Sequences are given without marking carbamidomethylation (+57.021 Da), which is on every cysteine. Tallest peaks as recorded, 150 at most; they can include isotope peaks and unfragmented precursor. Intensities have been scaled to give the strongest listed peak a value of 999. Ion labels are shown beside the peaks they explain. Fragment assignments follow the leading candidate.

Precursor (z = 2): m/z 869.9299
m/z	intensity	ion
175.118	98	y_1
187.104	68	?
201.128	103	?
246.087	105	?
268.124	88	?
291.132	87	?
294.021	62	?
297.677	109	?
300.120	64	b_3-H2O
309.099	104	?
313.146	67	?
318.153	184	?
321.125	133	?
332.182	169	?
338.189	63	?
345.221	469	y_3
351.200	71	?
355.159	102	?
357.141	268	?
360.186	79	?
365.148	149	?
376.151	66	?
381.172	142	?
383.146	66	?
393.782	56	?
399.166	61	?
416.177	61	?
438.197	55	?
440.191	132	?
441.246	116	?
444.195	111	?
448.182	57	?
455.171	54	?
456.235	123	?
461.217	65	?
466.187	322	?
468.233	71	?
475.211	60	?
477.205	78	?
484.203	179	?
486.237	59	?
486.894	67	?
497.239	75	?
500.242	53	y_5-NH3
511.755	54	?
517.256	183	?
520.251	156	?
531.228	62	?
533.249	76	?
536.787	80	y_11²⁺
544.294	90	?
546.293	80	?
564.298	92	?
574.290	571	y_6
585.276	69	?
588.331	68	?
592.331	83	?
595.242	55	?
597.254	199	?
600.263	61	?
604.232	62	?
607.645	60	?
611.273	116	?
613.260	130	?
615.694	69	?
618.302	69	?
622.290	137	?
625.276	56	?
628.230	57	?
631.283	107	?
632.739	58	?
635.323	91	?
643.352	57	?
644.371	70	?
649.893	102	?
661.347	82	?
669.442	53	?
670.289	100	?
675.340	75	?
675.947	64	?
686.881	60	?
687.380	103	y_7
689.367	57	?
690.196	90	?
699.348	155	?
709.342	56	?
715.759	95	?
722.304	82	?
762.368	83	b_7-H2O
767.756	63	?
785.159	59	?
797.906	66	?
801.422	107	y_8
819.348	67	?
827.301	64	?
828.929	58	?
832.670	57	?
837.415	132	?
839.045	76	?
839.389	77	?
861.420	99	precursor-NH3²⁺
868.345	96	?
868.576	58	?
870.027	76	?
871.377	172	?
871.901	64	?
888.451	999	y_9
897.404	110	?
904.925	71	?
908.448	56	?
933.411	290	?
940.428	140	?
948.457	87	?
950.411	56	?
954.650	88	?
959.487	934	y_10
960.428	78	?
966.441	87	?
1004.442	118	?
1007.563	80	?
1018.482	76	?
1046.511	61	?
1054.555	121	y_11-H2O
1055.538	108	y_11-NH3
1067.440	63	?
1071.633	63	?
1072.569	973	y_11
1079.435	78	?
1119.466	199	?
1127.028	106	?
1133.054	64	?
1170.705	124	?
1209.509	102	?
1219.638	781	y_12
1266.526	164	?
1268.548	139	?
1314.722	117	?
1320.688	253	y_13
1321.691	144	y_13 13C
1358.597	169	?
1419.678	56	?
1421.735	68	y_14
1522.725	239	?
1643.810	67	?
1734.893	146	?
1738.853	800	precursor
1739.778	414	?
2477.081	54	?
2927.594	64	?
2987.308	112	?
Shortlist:
1) ESTTTFLASNIGGDAVR (99%)
Theoretical neutral mass: 1737.8533 Da | Precursor error: -4.7 ppm | Share of listed intensity explained: 35% | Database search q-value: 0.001 | Neutral mass: 1737.845 Da | Order not shown by the fragments: E1-T3, G12-D14, A15-V16

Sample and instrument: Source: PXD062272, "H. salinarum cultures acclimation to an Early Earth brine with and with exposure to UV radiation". Sample from Halobacterium salinarum NRC-1. Experimental condition: strain: NRC-1; material: cell envelope extract; extract: cell envelope proteins, tryptic digest. Enzymatic digestion was performed using trypsin. Instrument | maXis.